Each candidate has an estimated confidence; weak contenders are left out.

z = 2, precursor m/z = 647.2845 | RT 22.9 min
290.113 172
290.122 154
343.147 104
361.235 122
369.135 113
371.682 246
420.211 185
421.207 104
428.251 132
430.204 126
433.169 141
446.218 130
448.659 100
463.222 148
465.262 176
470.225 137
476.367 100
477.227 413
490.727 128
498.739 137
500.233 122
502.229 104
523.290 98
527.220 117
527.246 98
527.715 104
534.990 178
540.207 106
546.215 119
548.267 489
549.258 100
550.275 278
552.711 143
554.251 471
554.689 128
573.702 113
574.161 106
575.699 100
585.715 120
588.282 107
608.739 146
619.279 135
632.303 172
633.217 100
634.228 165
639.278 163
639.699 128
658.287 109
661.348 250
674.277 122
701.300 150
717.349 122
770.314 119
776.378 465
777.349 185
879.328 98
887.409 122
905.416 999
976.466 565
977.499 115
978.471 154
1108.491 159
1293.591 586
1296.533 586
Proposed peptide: ADMAQ(deam)DLAGGSEK [0.99]
Formula: C51H84N14O23S
Mass error: -0.8 ppm
Matched intensity: 35%
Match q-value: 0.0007
Observed mass: 1292.554 Da
Order taken from the database: A1-D2, G10-K13
Fragment annotation:
290.113	a3
420.211	y4
477.227	y5
548.267	y6
554.251	y11^2
633.217	b6
661.348	y7
776.378	y8
887.409	y9-18
905.416	y9
976.466	y10

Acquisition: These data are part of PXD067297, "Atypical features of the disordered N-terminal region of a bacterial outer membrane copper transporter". Taxon: Caulobacter vibrioides NA1000. Recorded for this sample: strain: NA1000; medium: PYE. The peptides result from digestion with trypsin. The instrument was timsTOF Pro.